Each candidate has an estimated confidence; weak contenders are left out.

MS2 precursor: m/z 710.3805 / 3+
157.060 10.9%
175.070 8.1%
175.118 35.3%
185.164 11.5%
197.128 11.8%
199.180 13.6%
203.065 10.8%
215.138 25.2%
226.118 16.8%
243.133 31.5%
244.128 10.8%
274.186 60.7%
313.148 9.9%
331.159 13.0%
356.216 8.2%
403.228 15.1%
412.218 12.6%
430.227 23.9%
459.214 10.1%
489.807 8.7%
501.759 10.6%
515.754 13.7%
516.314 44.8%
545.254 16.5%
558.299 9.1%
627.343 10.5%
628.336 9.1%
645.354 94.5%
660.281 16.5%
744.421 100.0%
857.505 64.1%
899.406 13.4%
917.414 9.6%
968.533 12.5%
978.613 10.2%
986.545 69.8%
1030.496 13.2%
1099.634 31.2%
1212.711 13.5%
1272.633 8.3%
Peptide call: SDKVDDKELLELVELEVR (very strong, 99%)
Modifications: none
Molecular formula: C92H157N23O34
Theoretical neutral mass: 2128.1263 Da
Mass error: -3.1 ppm
Explained intensity: 88%
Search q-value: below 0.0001
Fragment ions:
157.060 10.9% "?"
175.070 8.1% "a2"
175.118 35.3% "y1"
185.164 11.5% "?"
197.128 11.8% "?"
199.180 13.6% "?"
203.065 10.8% "b2"
215.138 25.2% "EL-CO internal"
226.118 16.8% "?"
243.133 31.5% "EL internal"
244.128 10.8% "DK internal"
274.186 60.7% "y2"
313.148 9.9% "b3-H2O"
331.159 13.0% "b3"
356.216 8.2% "ELL internal"
403.228 15.1% "y3"
412.218 12.6% "b4-H2O"
430.227 23.9% "b4"
459.214 10.1% "b8^2"
489.807 8.7% "?"
501.759 10.6% "?"
515.754 13.7% "b9^2"
516.314 44.8% "y4"
545.254 16.5% "b5"
558.299 9.1% "?"
627.343 10.5% "y5-H2O"
628.336 9.1% "?"
645.354 94.5% "y5"
660.281 16.5% "b6"
744.421 100.0% "y6"
857.505 64.1% "y7"
899.406 13.4% "b8-H2O"
917.414 9.6% "b8"
968.533 12.5% "y8-H2O"
978.613 10.2% "?"
986.545 69.8% "y8"
1030.496 13.2% "b9"
1099.634 31.2% "y9"
1212.711 13.5% "y10"
1272.633 8.3% "b11"

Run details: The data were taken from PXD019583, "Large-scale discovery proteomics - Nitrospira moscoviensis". Sample origin: Nitrospira moscoviensis. Sample details: run type: fraction series; strain: M-1; genome: NZ_CP011801.1; material: cells; medium: NOB mineral salts medium with nitrite; setting: membrane bioreactor, steady state; extract: soluble protein fraction, high pH reversed-phase fractionated; fraction: high pH fraction 8. The digesting enzyme was trypsin. Data were collected on Q Exactive.